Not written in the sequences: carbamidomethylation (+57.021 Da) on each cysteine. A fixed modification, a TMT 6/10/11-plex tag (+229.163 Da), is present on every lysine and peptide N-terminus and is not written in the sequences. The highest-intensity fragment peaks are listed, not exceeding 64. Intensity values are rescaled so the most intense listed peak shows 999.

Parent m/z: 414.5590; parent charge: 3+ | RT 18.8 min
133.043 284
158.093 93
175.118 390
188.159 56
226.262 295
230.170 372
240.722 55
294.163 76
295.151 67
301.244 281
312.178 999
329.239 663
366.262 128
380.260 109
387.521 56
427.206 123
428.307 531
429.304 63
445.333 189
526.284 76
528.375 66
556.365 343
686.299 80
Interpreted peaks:
m/z 133.04: imm C(cam)
m/z 158.09: y(1)-NH3
m/z 175.12: y(1)
m/z 230.17: tag ion
m/z 295.15: y(2)-NH3
m/z 301.24: a(1)
m/z 312.18: y(2)
m/z 329.24: b(1)
m/z 427.21: y(3)
m/z 428.31: b(2)
m/z 528.38: a(3)
m/z 556.37: b(3)
m/z 686.30: y(5)
Possible sequences:
  VVQCVDHR (confidence 0.99)
Elemental formula: C49[13C]4H89N16[15N]O15S
Precursor error: +0.2 ppm
Bonds covered: 6 of 7
Protein's organism: Homo sapiens
Order not shown by the fragments: C4-V5

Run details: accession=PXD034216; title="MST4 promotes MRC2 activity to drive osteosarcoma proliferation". Species sampled: Homo sapiens. Sample conditions: strain: SaOS-2; material: osteosarcoma cells; tmt mix: MST4 overexpression and empty vector control, three replicates each. Enzyme used for proteolysis: trypsin. Mass spectrometer: Orbitrap Fusion. Fragmentation method: HCD.